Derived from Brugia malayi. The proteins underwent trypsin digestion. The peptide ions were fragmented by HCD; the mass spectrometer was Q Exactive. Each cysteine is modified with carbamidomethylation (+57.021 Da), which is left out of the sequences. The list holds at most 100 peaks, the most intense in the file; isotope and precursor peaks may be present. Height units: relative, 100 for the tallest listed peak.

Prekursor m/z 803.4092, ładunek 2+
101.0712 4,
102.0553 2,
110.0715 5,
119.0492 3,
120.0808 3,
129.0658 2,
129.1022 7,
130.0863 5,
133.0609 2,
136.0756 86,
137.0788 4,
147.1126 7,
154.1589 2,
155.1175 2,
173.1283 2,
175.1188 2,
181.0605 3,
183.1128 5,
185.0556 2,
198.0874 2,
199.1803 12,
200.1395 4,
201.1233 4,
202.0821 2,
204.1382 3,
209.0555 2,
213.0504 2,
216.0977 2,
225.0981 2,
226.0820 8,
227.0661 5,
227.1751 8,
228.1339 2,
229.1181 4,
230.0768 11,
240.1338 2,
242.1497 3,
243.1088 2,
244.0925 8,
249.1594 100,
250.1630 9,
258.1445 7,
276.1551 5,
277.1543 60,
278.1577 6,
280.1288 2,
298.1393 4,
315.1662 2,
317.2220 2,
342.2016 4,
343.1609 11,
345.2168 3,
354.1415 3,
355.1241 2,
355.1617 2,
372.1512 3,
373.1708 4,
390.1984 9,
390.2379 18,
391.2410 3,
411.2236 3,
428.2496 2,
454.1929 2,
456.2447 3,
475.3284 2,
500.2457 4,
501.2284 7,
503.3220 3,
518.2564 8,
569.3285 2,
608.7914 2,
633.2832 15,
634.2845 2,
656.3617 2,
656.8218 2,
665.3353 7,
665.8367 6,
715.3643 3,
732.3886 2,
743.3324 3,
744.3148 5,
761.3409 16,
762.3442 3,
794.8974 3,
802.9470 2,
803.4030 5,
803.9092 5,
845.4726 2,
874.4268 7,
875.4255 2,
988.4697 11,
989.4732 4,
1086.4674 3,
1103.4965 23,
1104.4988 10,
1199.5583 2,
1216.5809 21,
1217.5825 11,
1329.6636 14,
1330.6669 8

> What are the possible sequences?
{"YIILDNLQDQNEK": "99%"}

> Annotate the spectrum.
101.0712: Imm-Q; 102.0553: Imm-E; 129.1022: y1-H2O; 130.0863: y1-NH3; 136.0756: Imm-Y; 137.0788: Imm-Y isotope; 147.1126: y1; 199.1803: int(II-CO); 200.1395: int(NL-CO); 201.1233: int(LD-CO); 202.0821: int(DN-CO); 216.0977: int(QD-CO); 227.1751: int(II); 228.1339: int(NL); 229.1181: int(LD); 230.0768: int(DN); 242.1497: int(LQ); 243.1088: int(QN); 244.0925: int(QD); 249.1594: a2; 250.1630: a2 isotope; 258.1445: y2-H2O; 276.1551: y2; 277.1543: b2; 278.1577: b2 isotope; 342.2016: int(ILD); 343.1609: int(LDN); 372.1512: int(QDQ); 373.1708: y3-NH3; 390.1984: y3; 390.2379: b3; 391.2410: b3 isotope; 456.2447: int(ILDN); 475.3284: a4; 500.2457: y4-H2O; 501.2284: y4-NH3; 503.3220: b4; 518.2564: y4; 608.7914: y10 2+; 633.2832: y5; 634.2845: y5 isotope; 656.8218: y11-NH3 2+; 665.3353: y11 2+; 665.8367: y11 2+ isotope; 715.3643: b6-NH3; 732.3886: b6; 743.3324: y6-H2O; 744.3148: y6-NH3; 761.3409: y6; 762.3442: y6 isotope; 794.8974: precursor-NH3 2+; 803.4030: precursor 2+; 803.9092: precursor 2+ isotope; 845.4726: b7; 874.4268: y7; 875.4255: y7 isotope; 988.4697: y8; 989.4732: y8 isotope; 1086.4674: y9-NH3; 1103.4965: y9; 1104.4988: y9 isotope; 1199.5583: y10-NH3; 1216.5809: y10; 1217.5825: y10 isotope; 1329.6636: y11; 1330.6669: y11 isotope

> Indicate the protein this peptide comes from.
Malic enzyme (Bma-men-1.1, A0A4E9FFV8), residues 85 to 97.

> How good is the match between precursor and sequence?
With a calculated m/z of 803.4096, the error comes to -0.5 ppm.